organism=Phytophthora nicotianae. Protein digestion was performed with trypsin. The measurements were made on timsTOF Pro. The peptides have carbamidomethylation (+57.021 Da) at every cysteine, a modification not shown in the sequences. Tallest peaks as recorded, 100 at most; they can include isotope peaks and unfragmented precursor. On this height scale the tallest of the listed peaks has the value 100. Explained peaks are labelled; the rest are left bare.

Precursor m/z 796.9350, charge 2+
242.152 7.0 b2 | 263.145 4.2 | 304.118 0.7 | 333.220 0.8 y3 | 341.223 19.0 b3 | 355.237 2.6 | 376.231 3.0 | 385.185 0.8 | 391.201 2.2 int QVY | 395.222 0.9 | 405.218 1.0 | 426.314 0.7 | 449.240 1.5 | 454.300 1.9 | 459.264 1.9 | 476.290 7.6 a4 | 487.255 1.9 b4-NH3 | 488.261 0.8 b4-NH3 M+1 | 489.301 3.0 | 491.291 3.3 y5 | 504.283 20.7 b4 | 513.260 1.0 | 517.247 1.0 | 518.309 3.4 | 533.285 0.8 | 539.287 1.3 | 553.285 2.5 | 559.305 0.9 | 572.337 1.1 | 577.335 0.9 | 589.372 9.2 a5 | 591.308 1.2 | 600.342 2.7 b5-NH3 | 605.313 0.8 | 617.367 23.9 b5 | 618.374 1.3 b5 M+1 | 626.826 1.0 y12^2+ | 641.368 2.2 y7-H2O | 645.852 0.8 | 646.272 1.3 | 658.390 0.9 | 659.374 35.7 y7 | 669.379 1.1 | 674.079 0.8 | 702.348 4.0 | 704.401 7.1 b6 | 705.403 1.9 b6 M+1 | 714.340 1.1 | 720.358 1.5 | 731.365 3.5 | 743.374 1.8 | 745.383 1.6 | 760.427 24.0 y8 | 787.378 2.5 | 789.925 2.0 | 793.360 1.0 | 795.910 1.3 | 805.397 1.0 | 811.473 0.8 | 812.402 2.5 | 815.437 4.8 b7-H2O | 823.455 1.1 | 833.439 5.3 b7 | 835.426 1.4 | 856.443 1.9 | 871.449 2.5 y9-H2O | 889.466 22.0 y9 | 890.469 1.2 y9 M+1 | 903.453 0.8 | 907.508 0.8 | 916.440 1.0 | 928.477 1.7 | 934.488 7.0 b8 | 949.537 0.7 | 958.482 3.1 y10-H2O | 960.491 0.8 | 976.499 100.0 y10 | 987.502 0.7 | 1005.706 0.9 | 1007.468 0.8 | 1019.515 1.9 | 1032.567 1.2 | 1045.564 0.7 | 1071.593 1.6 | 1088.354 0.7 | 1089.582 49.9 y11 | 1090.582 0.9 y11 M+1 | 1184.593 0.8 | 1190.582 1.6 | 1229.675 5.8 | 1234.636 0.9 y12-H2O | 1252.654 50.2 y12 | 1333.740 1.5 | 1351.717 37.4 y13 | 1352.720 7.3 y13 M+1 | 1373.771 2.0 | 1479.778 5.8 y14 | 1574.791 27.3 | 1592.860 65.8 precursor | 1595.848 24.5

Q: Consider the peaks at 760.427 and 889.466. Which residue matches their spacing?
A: The residue mass of glutamine (Q) with deamidation is 129.043, which matches the gap of 129.039.

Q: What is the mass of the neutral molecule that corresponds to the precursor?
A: It is 1591.855 Da, since (m/z − 1.00728) × 2 gives that value.

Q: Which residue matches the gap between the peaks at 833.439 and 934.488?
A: The gap is 101.049, which matches threonine (T), residue mass 101.048.

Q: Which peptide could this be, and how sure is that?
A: LQVYISQ(+0.98)TPAGTSVK, probability 99%

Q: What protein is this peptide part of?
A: Lipase (L915_09899, W2GS81), residues 284 to 298 (other genes whose proteins hold it: 3).

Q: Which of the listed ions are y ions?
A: y3, y5, y7, y8, y9, y10, y11, y12, y13 and y14.

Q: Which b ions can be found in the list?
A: b2, b3, b4, b5, b6, b7 and b8.

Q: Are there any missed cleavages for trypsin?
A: Missed cleavages: none.